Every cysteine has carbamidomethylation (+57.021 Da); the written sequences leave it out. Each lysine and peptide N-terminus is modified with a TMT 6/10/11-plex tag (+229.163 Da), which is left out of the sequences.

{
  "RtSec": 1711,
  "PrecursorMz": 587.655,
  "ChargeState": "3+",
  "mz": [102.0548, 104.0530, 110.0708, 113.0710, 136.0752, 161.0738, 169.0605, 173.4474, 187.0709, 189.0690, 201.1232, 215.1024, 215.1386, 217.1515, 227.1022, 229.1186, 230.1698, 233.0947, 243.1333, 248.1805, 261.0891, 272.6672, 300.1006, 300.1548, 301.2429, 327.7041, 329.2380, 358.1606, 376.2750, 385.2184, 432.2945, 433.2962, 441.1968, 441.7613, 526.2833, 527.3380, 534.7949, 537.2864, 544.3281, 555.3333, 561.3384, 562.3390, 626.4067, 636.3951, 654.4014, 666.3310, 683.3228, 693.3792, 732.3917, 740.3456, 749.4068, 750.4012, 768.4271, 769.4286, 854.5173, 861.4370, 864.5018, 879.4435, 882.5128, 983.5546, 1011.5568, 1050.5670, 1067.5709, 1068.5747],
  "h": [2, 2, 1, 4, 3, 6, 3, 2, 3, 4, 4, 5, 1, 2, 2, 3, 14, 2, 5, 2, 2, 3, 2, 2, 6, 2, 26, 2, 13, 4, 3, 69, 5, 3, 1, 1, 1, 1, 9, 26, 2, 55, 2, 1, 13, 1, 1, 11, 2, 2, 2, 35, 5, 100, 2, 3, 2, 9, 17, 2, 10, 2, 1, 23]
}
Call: VPEVDLEGMEGK
Reliability: firm
Theoretical neutral mass: 1759.9432 Da
Backbone bonds with an ion: 10 of 11
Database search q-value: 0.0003
Residues whose order the peaks leave open: P2-E3
Matched peaks: y1+ +K (376.2750), y2+ +G (433.2962), y2++ (217.1515), y3+ +E (562.3390), y4+ +M (693.3792), y5+ +G (750.4012), y6+ +E (879.4435), b1+ +V (329.2380), b3+ +PE (555.3333), b4+ +V (654.4014), b5+ +D (769.4286), b6+ +L (882.5128), b7+ +E (1011.5568), b8+ +G (1068.5747), y3-H2O+ (544.3281), y3-H2O++ (272.6672), y5-H2O+ (732.3917), y6-H2O+ (861.4370), b4-H2O+ (636.3951), b6-H2O+ (864.5018), b8-H2O+ (1050.5670), a1+ (301.2429), a3+ (527.3380), a4+ (626.4067), a6+ (854.5173), a7+ (983.5546), internal GM-CO (161.0738), internal EG-H2O (169.0605), internal EG (187.0709), internal GM (189.0690), internal EV-CO (201.1232), internal VD (215.1024), internal LE-CO (215.1386), internal PE (227.1022), internal EV (229.1186), internal ME-CO (233.0947), internal LE (243.1333), internal ME (261.0891), internal LEG (300.1548), internal DLE (358.1606), internal PEVD (441.1968), internal PEVDLE (683.3228), immonium E (102.0548), immonium M (104.0530), tag ion (230.1698)

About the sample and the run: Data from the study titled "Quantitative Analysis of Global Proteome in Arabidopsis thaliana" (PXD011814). The sample was prepared from Arabidopsis thaliana. Recorded for this sample: material: seedling. The digesting enzyme was trypsin. The peptide ions were fragmented by HCD; the mass spectrometer was Q Exactive.